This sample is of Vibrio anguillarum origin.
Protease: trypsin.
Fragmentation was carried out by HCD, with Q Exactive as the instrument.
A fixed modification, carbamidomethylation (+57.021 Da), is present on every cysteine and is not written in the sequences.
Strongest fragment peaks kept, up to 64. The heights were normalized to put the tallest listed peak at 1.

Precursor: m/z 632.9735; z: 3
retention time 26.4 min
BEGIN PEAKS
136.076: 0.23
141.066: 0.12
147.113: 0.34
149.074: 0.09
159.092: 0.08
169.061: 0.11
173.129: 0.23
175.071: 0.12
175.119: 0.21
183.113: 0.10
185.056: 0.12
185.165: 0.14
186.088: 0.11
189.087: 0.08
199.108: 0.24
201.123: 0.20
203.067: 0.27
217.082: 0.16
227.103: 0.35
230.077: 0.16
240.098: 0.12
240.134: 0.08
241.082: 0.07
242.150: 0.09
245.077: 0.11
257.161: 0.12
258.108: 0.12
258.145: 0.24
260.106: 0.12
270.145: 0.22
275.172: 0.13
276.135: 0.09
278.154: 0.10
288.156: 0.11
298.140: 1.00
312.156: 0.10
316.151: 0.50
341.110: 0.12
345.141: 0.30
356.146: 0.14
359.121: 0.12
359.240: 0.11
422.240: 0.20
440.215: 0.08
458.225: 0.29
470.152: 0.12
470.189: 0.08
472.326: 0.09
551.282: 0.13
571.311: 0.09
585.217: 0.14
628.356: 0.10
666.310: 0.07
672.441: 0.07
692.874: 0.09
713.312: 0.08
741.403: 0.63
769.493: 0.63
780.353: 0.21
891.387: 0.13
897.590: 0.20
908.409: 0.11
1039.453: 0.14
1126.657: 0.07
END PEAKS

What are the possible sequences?
ISEQLSTVMQNDEFQK [99%]

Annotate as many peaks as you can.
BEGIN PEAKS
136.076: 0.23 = unknown
141.066: 0.12 = unknown
147.113: 0.34 = y1
149.074: 0.09 = unknown
159.092: 0.08 = unknown
169.061: 0.11 = unknown
173.129: 0.23 = a2
175.071: 0.12 = unknown
175.119: 0.21 = unknown
183.113: 0.10 = b2-H2O
185.056: 0.12 = unknown
185.165: 0.14 = unknown
186.088: 0.11 = unknown
189.087: 0.08 = unknown
199.108: 0.24 = unknown
201.123: 0.20 = b2
203.067: 0.27 = unknown
217.082: 0.16 = unknown
227.103: 0.35 = unknown
230.077: 0.16 = unknown
240.098: 0.12 = unknown
240.134: 0.08 = unknown
241.082: 0.07 = unknown
242.150: 0.09 = unknown
245.077: 0.11 = unknown
257.161: 0.12 = y2-H2O
258.108: 0.12 = unknown
258.145: 0.24 = y2-NH3
260.106: 0.12 = unknown
270.145: 0.22 = internal STV-H2O
275.172: 0.13 = y2
276.135: 0.09 = unknown
278.154: 0.10 = unknown
288.156: 0.11 = internal STV
298.140: 1.00 = unknown
312.156: 0.10 = b3-H2O
316.151: 0.50 = unknown
341.110: 0.12 = internal NDE-H2O
345.141: 0.30 = internal SEQ
356.146: 0.14 = unknown
359.121: 0.12 = internal NDE
359.240: 0.11 = unknown
422.240: 0.20 = y3
440.215: 0.08 = b4-H2O
458.225: 0.29 = b4
470.152: 0.12 = unknown
470.189: 0.08 = unknown
472.326: 0.09 = unknown
551.282: 0.13 = y4
571.311: 0.09 = b5
585.217: 0.14 = unknown
628.356: 0.10 = unknown
666.310: 0.07 = y5
672.441: 0.07 = unknown
692.874: 0.09 = unknown
713.312: 0.08 = unknown
741.403: 0.63 = unknown
769.493: 0.63 = unknown
780.353: 0.21 = y6
891.387: 0.13 = y7-NH3
897.590: 0.20 = unknown
908.409: 0.11 = y7
1039.453: 0.14 = y8
1126.657: 0.07 = unknown
END PEAKS
Likely co-fragmented peptide: DSLVPEENDKPTVIALR [z=3] - y1 175.12, b2 203.07, b3 316.15, y3 359.24, y4 472.33, y6 672.44, y7 769.49, y8 897.59, y10 1126.66